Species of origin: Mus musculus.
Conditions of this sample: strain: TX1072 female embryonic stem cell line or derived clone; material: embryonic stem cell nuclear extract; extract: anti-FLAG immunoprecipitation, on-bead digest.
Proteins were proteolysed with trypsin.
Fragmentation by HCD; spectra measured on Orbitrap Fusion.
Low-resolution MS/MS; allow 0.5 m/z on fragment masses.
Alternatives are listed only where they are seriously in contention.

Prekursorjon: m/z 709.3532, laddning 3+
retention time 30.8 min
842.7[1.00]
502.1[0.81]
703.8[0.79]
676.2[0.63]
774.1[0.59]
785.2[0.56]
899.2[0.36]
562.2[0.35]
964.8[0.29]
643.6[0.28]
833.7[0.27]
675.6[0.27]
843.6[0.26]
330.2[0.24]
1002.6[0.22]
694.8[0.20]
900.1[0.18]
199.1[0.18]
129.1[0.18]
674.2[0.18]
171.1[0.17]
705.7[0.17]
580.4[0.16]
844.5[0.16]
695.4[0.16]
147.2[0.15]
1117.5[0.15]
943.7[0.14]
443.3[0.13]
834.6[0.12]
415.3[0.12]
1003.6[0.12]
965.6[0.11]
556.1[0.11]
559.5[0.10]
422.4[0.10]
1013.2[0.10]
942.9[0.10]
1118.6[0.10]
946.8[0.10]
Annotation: y15^2+ (842.7), y9^2+ or y5 (502.1), y14^2+ (774.1), y16^2+ (899.2), y15^3+ or b5-H2O (562.2), y17^2+ (964.8), y17^3+ (643.6), y15-H2O^2+ (833.7), b3 (330.2), y9 (1002.6), b2 (199.1), y1-H2O (129.1), y12^2+ (674.2), a2 (171.1), b5 (580.4), y7 (844.5), y1 (147.2), y10 (1117.5), b4 (443.3), a4 (415.3), y9 iso1 (1003.6), y10^2+ (559.5), y18^2+ (1013.2), y10 iso1 (1118.6), b17^2+ (946.8)
Best match: TPMLHSLTQDGTWRPGNSK (very high)
Modifications: none; Elemental formula: C91H144N28O29S; Calculated mass: 2125.0375 Da; Explained intensity: 62%; Protein: Protein Shroom2 (Shroom2, A2ALU4); Observed mass: 2125.038 Da; Stretches of unproven order: S6-L7, T8-Q9, G11-T12, W13-N17